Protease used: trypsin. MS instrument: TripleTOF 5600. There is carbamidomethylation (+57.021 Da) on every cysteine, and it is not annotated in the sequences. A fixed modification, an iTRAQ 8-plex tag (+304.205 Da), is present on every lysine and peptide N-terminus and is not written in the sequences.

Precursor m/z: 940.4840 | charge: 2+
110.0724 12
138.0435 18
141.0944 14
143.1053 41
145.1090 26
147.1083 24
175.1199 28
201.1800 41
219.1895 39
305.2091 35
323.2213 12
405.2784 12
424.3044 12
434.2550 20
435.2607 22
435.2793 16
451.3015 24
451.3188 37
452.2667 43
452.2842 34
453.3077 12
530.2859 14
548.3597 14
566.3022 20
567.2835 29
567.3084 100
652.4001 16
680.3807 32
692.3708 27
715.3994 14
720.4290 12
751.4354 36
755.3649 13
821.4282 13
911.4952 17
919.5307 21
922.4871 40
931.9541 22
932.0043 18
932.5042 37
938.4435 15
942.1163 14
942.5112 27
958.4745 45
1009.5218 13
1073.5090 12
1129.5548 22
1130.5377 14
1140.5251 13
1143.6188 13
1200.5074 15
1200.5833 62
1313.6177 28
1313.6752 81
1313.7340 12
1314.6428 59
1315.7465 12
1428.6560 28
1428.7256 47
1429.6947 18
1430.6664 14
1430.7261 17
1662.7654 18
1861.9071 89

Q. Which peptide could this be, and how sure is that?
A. {"FN[Deamidated]LAGNHEQEFLR": "99%"}

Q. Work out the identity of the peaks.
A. H immonium (110.0724), y1 (175.1199), y3 (435.2793), b1 (452.2842), b7(2+) (530.2859), b2 (567.3084), a3 (652.4001), b3 (680.3807), y5 (692.3708), b4 (751.4354), y6 (821.4282), b6 (922.4871), prec-NH3(2+) (931.9541), y7 (958.4745), y9 (1129.5548), y10 (1200.5833), y11 (1313.6752), b10-NH3 (1428.6560)